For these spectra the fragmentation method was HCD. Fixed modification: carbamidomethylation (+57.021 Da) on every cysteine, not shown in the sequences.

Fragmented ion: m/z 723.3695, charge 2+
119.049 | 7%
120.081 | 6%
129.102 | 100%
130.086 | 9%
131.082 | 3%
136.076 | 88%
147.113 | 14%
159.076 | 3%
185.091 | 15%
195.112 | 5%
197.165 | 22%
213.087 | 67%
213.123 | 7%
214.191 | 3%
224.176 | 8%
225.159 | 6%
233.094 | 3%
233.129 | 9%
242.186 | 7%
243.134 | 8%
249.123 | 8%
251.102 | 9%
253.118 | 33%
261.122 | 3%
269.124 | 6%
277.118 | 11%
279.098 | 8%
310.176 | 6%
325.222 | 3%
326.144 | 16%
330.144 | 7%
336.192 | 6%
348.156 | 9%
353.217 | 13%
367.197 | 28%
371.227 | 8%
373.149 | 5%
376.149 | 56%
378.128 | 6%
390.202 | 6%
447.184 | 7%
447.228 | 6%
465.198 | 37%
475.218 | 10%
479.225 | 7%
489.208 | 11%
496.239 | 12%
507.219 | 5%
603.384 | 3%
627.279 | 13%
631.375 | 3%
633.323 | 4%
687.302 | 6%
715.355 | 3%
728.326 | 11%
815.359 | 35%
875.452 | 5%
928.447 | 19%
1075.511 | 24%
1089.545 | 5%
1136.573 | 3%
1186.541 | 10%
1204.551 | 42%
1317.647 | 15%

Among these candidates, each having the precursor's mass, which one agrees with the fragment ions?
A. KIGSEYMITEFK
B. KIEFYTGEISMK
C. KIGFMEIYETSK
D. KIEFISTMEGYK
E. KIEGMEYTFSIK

Candidate D.

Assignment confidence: high, 99%
Peak labels:
imm F: 120.081
y1-H2O: 129.102
y1-NH3: 130.086
imm Y: 136.076
y1: 147.113
a2: 214.191
b2-H2O: 224.176
b2-NH3: 225.159
int(TM): 233.094
b2: 242.186
int(IE): 243.134
int(EF-CO): 249.123
int(EF): 277.118
y2: 310.176
b3-H2O: 353.217
y3: 367.197
b3: 371.227
int(IEF): 390.202
y4: 496.239
a5: 603.384
y5: 627.279
b5: 631.375
y6: 728.326
y7: 815.359
y8: 928.447
y9: 1075.511
b10: 1136.573
y10-H2O: 1186.541
y10: 1204.551
y11: 1317.647